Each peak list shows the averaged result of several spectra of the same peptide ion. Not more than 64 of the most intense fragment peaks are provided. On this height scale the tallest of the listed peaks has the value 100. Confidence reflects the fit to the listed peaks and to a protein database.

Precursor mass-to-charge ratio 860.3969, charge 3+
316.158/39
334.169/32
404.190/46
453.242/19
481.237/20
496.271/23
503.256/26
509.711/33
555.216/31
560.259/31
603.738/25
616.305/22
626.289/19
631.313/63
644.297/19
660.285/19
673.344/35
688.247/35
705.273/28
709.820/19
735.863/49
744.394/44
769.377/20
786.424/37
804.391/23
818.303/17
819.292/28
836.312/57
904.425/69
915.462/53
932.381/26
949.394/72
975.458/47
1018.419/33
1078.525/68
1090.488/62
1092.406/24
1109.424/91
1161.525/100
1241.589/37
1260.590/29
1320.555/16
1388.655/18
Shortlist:
1. QFGQEDMLC(cam)PLVADAC(cam)IQVC(cam)PK [99%]
Modified residues: carbamidomethylation on C9, carbamidomethylation on C16 and carbamidomethylation on C20; Explained intensity: 59%; Cleavages seen: 13 of 21; Order not fixed by the main ion series: Q1-D6, P10-L11, C20-K22
Peak annotations: 316.158 y5++ | 404.190 y3+ | 496.271 internal PLVAD | 503.256 y4+ | 631.313 y5+ | 688.247 b6-NH3+ | 705.273 b6+ | 735.863 y13++ | 744.394 y6+ | 818.303 b7-H2O+ | 819.292 b7-NH3+ | 836.312 b7+ | 904.425 y7+ | 949.394 b8+ | 975.458 y8+ | 1090.488 y9+ | 1092.406 b9-NH3+ | 1109.424 b9+ | 1161.525 y10+ | 1260.590 y11+

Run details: The material is from Zea mays. The peptide ions were fragmented by CID.